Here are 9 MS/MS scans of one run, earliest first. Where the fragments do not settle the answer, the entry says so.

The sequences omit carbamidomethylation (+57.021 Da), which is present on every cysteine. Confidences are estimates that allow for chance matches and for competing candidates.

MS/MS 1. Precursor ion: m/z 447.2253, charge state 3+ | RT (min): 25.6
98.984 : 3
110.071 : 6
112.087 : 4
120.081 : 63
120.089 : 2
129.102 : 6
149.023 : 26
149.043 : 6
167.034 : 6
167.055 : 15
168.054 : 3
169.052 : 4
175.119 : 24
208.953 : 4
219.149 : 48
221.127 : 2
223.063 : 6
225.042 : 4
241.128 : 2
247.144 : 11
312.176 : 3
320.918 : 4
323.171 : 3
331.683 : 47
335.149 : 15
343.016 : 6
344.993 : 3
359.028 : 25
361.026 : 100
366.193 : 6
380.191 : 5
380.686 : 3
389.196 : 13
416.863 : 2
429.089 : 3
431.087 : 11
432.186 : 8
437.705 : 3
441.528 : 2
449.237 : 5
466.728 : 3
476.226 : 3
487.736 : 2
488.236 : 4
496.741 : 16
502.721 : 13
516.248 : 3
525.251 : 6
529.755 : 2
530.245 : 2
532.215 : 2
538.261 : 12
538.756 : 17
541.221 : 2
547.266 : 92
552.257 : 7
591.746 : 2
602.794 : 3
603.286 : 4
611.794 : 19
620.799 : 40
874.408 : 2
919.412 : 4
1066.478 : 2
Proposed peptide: VFTTNN(+0.98)GRHHR (prob. 99%)
Formula: C56H86N22O17
Precursor error: -0.0 ppm
Share of listed intensity explained: 56%
Observed mass: 1338.654 Da
Fragment annotation:
ion	m/z
immonium H	110.071
immonium R-NH3	112.087
immonium F	120.081
y1	175.119
a2	219.149
b2	247.144
y2	312.176
y5-NH3++	323.171
y5++	331.683
y6-NH3++	380.686
y6++	389.196
b8-NH3++	437.705
b4	449.237
y8-H2O++	487.736
y8++	496.741
y9-H2O++	538.261
y9-NH3++	538.756
y9++	547.266
y10-H2O++	611.794
y10++	620.799
b8-NH3	874.408

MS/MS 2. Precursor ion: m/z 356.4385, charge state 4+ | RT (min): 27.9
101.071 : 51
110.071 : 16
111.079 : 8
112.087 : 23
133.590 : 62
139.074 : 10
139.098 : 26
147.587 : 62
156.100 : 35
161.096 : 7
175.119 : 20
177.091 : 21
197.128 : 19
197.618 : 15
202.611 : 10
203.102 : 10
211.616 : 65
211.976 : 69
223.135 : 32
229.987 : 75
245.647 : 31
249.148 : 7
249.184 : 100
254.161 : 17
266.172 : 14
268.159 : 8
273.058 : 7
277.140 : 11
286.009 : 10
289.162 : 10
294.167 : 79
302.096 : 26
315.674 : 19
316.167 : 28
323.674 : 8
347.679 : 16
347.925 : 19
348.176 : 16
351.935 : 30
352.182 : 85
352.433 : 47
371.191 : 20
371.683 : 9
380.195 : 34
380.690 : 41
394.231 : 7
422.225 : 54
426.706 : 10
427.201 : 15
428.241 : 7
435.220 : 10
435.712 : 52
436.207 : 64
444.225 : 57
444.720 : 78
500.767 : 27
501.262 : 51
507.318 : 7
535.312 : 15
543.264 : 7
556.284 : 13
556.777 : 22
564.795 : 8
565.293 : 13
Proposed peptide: RHQLQEAN(+0.98)RNR (prob. 95%)
Formula: C56H95N25O19
Precursor error: +0.9 ppm
Share of listed intensity explained: 58%
Species: Mus musculus
Observed mass: 1421.725 Da
Fragment annotation:
ion	m/z
immonium Q	101.071
immonium H	110.071
immonium R-NH3	112.087
b2-NH3++	139.074
b2++	147.587
y1	175.119
b3-H2O++	202.611
b3-NH3++	203.102
b3++	211.616
y3++	223.135
a2	266.172
b4++	268.159
b2-NH3	277.140
y2	289.162
b2	294.167
y5++	316.167
b5-NH3++	323.674
parent-H2O++++	351.935
parent-NH3++++	352.182
parent-NH3++++ M+1	352.433
internal LQE	371.191
y6-H2O++	371.683
y6++	380.690
a3	394.231
b3	422.225
y3-NH3	428.241
y7-H2O++	435.712
y7-NH3++	436.207
y7++	444.720
y8++	501.262
a4	507.318
b4	535.312
y4-NH3	543.264
y9-H2O++	556.284
y9-NH3++	556.777
y9++	565.293

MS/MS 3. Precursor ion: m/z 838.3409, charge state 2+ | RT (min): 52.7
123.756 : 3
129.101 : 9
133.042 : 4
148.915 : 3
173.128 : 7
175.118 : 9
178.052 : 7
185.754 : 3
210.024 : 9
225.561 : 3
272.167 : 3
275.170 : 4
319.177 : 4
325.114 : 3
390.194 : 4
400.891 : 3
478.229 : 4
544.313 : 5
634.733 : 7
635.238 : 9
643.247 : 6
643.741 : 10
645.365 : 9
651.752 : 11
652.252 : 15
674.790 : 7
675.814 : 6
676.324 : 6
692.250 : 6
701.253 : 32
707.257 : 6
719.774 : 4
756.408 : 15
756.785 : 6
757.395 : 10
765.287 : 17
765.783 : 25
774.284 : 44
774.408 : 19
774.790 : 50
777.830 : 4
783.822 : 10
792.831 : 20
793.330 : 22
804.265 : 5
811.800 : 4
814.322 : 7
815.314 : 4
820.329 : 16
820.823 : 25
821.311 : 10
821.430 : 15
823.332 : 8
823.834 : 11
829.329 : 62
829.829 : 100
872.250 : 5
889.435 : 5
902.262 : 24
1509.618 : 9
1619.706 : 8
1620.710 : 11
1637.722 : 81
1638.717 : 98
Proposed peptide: FPESCQDEVRDQK with a calcium ion in place of two protons (+37.947 Da) (unlocalised) (prob. 90%)
Observed mass: 1674.667 Da
Fragment annotation:
ion	m/z
y1-H2O	129.101
immonium C(cam)	133.042
y2	275.170
y3	390.194
b10-H2O++	634.733
b10-H2O++ M+1	635.238
b10++	643.741
y5	645.365
b11-H2O++	692.250
b11++	701.253
b12++	765.287
b12++ M+1	765.783
y6	774.408
parent-H2O++	829.329
parent-NH3++	829.829
y7	889.435
b7	902.262

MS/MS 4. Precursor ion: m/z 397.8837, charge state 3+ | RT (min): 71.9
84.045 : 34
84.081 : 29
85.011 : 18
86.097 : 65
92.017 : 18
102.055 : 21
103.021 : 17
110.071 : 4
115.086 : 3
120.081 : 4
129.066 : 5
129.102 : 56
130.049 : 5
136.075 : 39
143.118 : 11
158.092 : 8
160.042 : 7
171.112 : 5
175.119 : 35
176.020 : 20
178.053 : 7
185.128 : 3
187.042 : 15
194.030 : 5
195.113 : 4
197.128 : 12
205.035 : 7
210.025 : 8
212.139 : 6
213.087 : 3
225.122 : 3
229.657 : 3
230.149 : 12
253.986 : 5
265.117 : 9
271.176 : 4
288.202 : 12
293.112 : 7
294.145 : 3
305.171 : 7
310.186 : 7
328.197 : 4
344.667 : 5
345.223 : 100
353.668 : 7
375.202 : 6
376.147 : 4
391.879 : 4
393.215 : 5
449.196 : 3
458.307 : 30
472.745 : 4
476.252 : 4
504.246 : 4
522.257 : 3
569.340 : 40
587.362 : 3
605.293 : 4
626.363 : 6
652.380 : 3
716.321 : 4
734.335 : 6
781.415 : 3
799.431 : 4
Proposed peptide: TKYETE(-18.01)LGLR (prob. 75%) / TKYET(-18.01)ELGLR (prob. 10%)
The site of the modification is ambiguous.
Species: Mus musculus
Observed mass: 1190.629 Da
Fragment annotation, taking the likeliest candidate:
ion	m/z
immonium E-H2O	84.045
immonium K-NH3	84.081
immonium L/I	86.097
immonium E	102.055
immonium Y	136.075
internal LG-CO	143.118
y1-NH3	158.092
internal LG	171.112
y1	175.119
internal E(-18.01)L-CO	197.128
b2-H2O	212.139
internal TE(-18.01)	213.087
internal E(-18.01)L	225.122
y4++	229.657
b2	230.149
internal YE-CO	265.117
y2-NH3	271.176
y2	288.202
internal YE	293.112
y3-NH3	328.197
y3	345.223
b3-H2O	375.202
parent-H2O+++	391.879
b3	393.215
y4	458.307
y8-H2O++	472.745
b4-H2O	504.246
b4	522.257
y5	569.340
b5-H2O	605.293
y6-H2O	652.380
b6-H2O	716.321
b6	734.335
y7-H2O	781.415
y7	799.431

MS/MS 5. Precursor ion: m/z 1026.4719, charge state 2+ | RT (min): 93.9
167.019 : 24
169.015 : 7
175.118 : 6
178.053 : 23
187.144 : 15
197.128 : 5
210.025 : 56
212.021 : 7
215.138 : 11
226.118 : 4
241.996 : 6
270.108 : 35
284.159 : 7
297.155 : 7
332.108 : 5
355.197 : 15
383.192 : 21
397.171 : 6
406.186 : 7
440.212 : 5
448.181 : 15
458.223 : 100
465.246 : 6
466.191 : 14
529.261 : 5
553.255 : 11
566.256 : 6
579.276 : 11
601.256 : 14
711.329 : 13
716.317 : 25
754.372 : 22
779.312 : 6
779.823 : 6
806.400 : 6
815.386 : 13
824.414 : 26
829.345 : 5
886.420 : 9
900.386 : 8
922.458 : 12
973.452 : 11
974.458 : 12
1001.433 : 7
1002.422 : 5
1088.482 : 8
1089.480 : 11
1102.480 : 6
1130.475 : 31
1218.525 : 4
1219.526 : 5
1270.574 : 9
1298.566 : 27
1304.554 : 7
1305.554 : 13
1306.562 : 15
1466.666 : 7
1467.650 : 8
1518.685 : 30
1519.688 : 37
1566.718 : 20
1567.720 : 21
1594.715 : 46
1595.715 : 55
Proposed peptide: DRAEEPMATEPAPAGAPGDLG (prob. 90%)
Formula: C85H134N24O33S
Precursor error: +1.3 ppm
Share of listed intensity explained: 47%
Species: Homo sapiens
Observed mass: 2050.929 Da
Fragment annotation:
ion	m/z
internal PAG	226.118
internal PGD	270.108
internal APAG	297.155
internal PGDL	383.192
y5-H2O	440.212
y5	458.223
internal PAPAGA	465.246
y6	529.261
b5	601.256
y9	754.372
b7	829.345
b8	900.386
y11	922.458
b9	1001.433
a10	1102.480
b10	1130.475
a12	1270.574
b12	1298.566
b14	1466.666
a16	1566.718
a16 M+1	1567.720
b16	1594.715
b16 M+1	1595.715

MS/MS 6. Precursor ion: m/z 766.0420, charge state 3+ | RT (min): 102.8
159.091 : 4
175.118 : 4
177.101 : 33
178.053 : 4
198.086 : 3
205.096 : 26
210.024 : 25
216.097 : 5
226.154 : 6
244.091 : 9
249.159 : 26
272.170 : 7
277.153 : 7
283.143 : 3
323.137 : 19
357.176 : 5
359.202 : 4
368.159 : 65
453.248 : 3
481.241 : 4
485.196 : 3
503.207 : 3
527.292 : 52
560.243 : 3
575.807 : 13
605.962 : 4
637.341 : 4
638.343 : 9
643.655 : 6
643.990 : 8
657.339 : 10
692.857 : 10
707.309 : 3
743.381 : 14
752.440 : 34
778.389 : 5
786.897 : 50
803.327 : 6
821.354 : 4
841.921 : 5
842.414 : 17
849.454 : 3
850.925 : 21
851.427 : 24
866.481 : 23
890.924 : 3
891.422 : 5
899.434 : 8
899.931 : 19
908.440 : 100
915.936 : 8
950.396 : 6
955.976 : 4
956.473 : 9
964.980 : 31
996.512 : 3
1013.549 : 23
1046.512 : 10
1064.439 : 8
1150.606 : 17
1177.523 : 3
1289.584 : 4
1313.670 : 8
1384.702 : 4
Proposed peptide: GFYLN(+0.98)QSTAYHFNPKPASPR (prob. 85%) / GFYLNQ(+0.98)STAYHFNPKPASPR (prob. 15%)
The site of the modification is ambiguous.
Formula: C106H150N28O30
Precursor error: -1.3 ppm
Share of listed intensity explained: 85%
Observed mass: 2295.104 Da
Fragment annotation, taking the likeliest candidate:
ion	m/z
y1	175.118
a2	177.101
internal QS-H2O	198.086
b2	205.096
internal QS	216.097
internal PK	226.154
internal N(+0.98)Q	244.091
internal YL-CO	249.159
y2	272.170
internal YL	277.153
internal LN(+0.98)Q	357.176
y3	359.202
b3	368.159
a4	453.248
b4	481.241
y5	527.292
y10++	575.807
y17+++	643.655
y17+++ M+1	643.990
y11++	657.339
y12++	692.857
y13++	743.381
y7	752.440
y14-NH3++	778.389
y14++	786.897
y15-H2O++	841.921
y15-NH3++	842.414
y8-NH3	849.454
y15++	850.925
y15++ M+1	851.427
y8	866.481
y16-H2O++	899.434
y16-NH3++	899.931
y16++	908.440
y17-H2O++	955.976
y17-NH3++	956.473
y17++	964.980
y9	1013.549
y18++	1046.512
y10	1150.606
y11	1313.670
y12	1384.702

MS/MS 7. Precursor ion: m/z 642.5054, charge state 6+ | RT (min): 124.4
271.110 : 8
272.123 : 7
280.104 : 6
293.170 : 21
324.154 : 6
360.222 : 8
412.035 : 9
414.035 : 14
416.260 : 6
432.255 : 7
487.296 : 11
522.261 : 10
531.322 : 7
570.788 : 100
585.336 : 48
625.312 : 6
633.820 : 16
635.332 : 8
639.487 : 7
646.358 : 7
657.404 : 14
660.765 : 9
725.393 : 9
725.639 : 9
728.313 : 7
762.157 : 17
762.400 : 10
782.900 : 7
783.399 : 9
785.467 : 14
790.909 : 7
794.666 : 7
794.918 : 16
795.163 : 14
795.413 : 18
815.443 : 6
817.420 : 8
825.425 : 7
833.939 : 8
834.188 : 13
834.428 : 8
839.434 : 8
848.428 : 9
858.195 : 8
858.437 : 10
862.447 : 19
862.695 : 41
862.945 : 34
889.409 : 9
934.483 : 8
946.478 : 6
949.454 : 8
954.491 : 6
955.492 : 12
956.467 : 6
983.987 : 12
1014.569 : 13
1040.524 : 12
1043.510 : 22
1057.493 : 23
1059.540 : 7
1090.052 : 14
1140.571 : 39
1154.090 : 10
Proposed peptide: ALAFN(+0.98)GVMFGDRPLKINHSNNAIVKPPEMTPQAAAK as its M+1 isotope (prob. 35%) / ALAFNGVMFGDRPLKINHSNN(+0.98)AIVKPPEMTPQAAAK as its M+1 isotope (prob. 15%) / ALAFNGVMFGDRPLKINHSN(+0.98)NAIVKPPEMTPQAAAK as its M+1 isotope (prob. 5%) / anything else (prob. 45%)
Observed mass: 3848.989 Da (M+1 peak)
Fragment annotation, taking the likeliest candidate:
ion	m/z
internal N(+0.98)GV	272.123
y6++	293.170
internal PPE	324.154
y4	360.222
y10++	522.261
y11++	570.788
y6	585.336
y8	817.420
y10	1043.510
y20++	1059.540
y11	1140.571

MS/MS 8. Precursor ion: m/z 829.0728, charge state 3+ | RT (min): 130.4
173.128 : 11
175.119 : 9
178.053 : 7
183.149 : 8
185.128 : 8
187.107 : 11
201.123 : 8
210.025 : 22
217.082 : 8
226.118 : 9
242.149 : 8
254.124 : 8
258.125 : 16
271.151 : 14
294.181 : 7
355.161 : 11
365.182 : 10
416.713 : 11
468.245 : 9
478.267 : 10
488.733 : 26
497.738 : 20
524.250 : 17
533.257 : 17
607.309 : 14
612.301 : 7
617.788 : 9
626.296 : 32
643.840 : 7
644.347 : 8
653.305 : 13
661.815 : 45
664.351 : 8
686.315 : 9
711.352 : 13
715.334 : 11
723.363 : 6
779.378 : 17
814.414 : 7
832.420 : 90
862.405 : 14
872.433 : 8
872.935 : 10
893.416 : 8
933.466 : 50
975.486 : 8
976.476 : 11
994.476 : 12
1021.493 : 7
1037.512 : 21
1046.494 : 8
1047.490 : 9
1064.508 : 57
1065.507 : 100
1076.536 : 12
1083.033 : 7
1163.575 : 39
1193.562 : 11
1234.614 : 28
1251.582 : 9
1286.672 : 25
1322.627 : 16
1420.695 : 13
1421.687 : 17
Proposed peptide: NRPPGAADNTAWAVMTPQELW(+31.99)K (prob. 90%)
Formula: C109H165N31O34S
Precursor error: +4.4 ppm
Share of listed intensity explained: 76%
Observed mass: 2484.197 Da
Fragment annotation:
ion	m/z
internal PQ	226.118
b2-NH3	254.124
internal AW	258.125
b2	271.151
internal PQE	355.161
y2	365.182
y6++	416.713
internal PQEL	468.245
y3	478.267
b10-H2O++	488.733
b10++	497.738
b11-H2O++	524.250
b11++	533.257
y4	607.309
b12-NH3++	617.788
b12++	626.296
b13-NH3++	653.305
b13++	661.815
b7	664.351
internal PQELW(+31.99)	686.315
b14++	711.352
b8	779.378
y6-H2O	814.414
y6	832.420
b9	893.416
y7	933.466
b10	994.476
a11	1037.512
y8-H2O	1046.494
b11-H2O	1047.490
y8	1064.508
b11	1065.507
y9	1163.575
y10	1234.614
b12	1251.582
b13	1322.627
y11	1420.695
b14	1421.687

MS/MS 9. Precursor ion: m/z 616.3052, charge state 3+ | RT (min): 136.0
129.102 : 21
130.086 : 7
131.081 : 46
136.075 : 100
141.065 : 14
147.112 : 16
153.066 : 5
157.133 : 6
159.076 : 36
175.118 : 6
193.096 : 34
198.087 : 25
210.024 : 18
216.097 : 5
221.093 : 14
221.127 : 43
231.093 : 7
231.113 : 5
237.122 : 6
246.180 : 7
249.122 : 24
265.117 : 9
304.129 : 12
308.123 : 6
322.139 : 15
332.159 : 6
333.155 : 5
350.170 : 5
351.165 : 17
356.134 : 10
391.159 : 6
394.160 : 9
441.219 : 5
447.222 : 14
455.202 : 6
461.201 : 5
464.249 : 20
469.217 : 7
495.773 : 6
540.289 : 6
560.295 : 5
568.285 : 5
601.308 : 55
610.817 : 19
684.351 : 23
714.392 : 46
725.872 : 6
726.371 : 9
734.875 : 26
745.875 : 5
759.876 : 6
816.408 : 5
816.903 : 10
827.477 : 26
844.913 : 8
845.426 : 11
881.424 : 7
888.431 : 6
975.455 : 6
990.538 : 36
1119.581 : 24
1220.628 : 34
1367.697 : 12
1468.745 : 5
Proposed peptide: ASGYTFTEYIIHW(+31.99)VK (prob. 90%)
Formula: C88H123N19O25
Precursor error: +0.0 ppm
Share of listed intensity explained: 88%
Observed mass: 1845.894 Da
Fragment annotation:
ion	m/z
y1-H2O	129.102
y1-NH3	130.086
a2	131.081
immonium Y	136.075
b2-H2O	141.065
y1	147.112
b2	159.076
internal GY-CO	193.096
b3-H2O	198.087
b3	216.097
internal GY	221.093
internal TF-CO	221.127
internal TF-H2O	231.113
internal YT-CO	237.122
y2	246.180
internal TF	249.122
internal YT	265.117
internal GYT-H2O	304.129
internal SGY	308.123
internal GYT	322.139
internal TFT-H2O	332.159
internal TFT	350.170
internal HW(+31.99)	356.134
internal TEY	394.160
y3-NH3	447.222
internal HW(+31.99)V	455.202
y3	464.249
internal IHW(+31.99)	469.217
y7++	495.773
y8++	560.295
internal IHW(+31.99)V	568.285
y4	601.308
y9++	610.817
y10++	684.351
y5	714.392
y11-H2O++	725.872
y11-H2O++ M+1	726.371
y11++	734.875
y12++	816.408
y12++ M+1	816.903
y6	827.477
y13++	844.913
y14++	888.431
y7	990.538
y8	1119.581
y9	1220.628
y10	1367.697
y11	1468.745

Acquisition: The study covers Homo sapiens and Mus musculus. Proteolytic enzyme: trypsin. The spectra were recorded on Q Exactive.